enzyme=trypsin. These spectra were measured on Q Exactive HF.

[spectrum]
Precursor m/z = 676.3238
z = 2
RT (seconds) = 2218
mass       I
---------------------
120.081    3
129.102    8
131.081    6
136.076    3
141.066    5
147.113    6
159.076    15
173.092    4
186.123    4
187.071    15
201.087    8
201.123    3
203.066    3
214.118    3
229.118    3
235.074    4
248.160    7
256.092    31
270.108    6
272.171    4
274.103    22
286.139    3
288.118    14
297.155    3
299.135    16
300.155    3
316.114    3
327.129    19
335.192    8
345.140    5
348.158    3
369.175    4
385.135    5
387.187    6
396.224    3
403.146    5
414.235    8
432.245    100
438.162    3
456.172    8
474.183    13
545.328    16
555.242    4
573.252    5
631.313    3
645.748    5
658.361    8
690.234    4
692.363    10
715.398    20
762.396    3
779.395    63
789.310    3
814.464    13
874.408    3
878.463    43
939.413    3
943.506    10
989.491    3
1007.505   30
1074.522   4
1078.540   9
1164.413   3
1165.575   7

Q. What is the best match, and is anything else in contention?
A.
#1 ADSAEVSM[Oxidation]IPSTK [0.99]

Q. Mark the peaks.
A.
129.102	y1-H2O
147.113	y1
159.076	a2
173.092	int(AE-CO)
187.071	b2
201.087	int(AE)
201.123	int(EV-CO)
203.066	int(DS)
229.118	int(EV)
235.074	int(SM[Oxidation])
248.160	y2
256.092	b3-H2O
270.108	int(SAE-H2O)
274.103	b3
286.139	int(PST)
288.118	int(SAE)
300.155	int(AEV)
327.129	b4-H2O
335.192	y3
345.140	b4
348.158	int(SM[Oxidation]I)
387.187	int(SAEV)
403.146	int(DSAE)
414.235	y4-H2O
432.245	y4
456.172	b5-H2O
474.183	b5
545.328	y5
555.242	b6-H2O
573.252	b6
692.363	y6
715.398	y7-CH4SO
779.395	y7
789.310	b8-H2O
814.464	y8-CH4SO
878.463	y8
943.506	y9-CH4SO
989.491	y9-H2O
1007.505	y9
1078.540	y10
1165.575	y11